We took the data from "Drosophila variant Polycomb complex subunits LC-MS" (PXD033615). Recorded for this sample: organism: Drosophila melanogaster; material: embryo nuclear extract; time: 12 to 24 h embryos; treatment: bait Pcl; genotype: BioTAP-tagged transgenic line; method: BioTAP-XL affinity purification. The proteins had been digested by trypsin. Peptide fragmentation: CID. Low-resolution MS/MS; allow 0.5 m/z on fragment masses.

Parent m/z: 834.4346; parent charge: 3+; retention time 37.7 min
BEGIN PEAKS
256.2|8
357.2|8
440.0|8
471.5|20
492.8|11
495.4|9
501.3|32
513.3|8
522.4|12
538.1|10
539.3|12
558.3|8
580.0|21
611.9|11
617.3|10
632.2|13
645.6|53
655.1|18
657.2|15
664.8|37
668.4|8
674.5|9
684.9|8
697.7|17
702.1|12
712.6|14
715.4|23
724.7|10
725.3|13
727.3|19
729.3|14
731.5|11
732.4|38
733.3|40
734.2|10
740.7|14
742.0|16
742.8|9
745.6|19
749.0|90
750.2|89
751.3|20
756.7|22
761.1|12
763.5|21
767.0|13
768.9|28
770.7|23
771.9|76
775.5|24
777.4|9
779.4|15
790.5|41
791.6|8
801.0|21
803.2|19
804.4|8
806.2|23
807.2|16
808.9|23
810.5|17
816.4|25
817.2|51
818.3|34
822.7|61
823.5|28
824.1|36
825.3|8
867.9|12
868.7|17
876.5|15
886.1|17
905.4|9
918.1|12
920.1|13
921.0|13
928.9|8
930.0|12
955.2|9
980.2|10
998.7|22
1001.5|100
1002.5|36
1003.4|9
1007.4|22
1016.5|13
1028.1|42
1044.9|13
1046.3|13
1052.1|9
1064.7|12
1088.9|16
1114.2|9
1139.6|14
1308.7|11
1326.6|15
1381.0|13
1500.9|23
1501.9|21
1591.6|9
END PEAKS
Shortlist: {"LLLAQQQQQSTSSSPATSSSPVQK": "90%"}
Modifications: none
Chemical formula: C104H177N31O40
Calculated mass: 2500.2769 Da
Explained intensity: 23%
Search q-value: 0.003
Neutral mass: 2500.282 Da
Assigned peaks:
| m/z | ion |
|---|---|
| 471.5 | y4 |
| 558.3 | y5 +S |
| 645.6 | y6 +S |
| 732.4 | y7 +S |
| 1001.5 | y10 +PAT |
| 501.3 | y10++ |
| 632.2 | y13++ +SSS |
| 918.1 | y18++ |
| 1046.3 | y20++ +QQ |
| 539.3 | b5 |
| 1326.6 | b12 |
| 1500.9 | b14 +SS |
| 928.9 | b18++ |
| 1064.7 | b21++ +SSP |
| 1114.2 | b22++ +V |
| 357.2 | y3-NH3 |
| 522.4 | b5-NH3 |
| 655.1 | b12-H2O++ |
| 1002.5 | y10 isotope |
| 1501.9 | b14 isotope |